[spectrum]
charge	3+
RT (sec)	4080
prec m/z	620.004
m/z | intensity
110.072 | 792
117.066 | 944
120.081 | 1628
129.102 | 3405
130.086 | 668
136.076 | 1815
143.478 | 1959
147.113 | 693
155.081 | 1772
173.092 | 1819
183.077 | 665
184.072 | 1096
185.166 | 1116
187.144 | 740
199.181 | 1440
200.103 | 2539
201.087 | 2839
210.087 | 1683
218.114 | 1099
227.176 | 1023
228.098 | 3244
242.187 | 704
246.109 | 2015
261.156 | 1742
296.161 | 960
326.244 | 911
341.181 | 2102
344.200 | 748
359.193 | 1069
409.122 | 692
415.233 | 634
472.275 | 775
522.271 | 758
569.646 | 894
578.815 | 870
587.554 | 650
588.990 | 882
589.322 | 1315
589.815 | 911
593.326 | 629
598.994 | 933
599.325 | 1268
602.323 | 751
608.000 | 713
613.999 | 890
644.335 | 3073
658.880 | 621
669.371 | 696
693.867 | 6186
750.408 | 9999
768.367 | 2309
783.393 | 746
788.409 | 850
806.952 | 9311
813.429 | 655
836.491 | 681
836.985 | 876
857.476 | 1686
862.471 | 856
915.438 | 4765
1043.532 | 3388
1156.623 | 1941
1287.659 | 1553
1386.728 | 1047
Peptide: [Carbamidomethyl]-STIIVMLKFFC[Carbamidomethyl]SINK
Probability: 0.70
Lower-ranked matches: anything else (0.30)
Assigned peaks: [(117.066, "a1"), (120.081, "imm F"), (129.102, "y1-H2O"), (130.086, "y1-NH3"), (147.113, "y1"), (199.181, "int. II-CO"), (218.114, "a2"), (227.176, "int. II"), (228.098, "b2-H2O"), (242.187, "int. LK"), (246.109, "b2"), (261.156, "y2"), (326.244, "int. IIV"), (341.181, "b3-H2O"), (344.200, "int. IVM"), (359.193, "b3"), (472.275, "b4"), (522.271, "y8++"), (578.815, "y9++"), (613.999, "precursor-H2O+++"), (644.335, "y10++"), (693.867, "y11++"), (750.408, "y12++"), (768.367, "y6"), (806.952, "y13++"), (857.476, "y14++"), (915.438, "y7"), (1043.532, "y8"), (1156.623, "y9"), (1287.659, "y10"), (1386.728, "y11")]

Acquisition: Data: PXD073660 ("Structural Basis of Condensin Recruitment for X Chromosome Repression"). This sample is of Caenorhabditis elegans origin. Recorded for this sample: treatment: BS3 cross-linking; dose: 0.5 mM BS3; extract: in-gel trypsin digest of cross-linked bands. Cleavage enzyme: trypsin. Acquired on Orbitrap Ascend.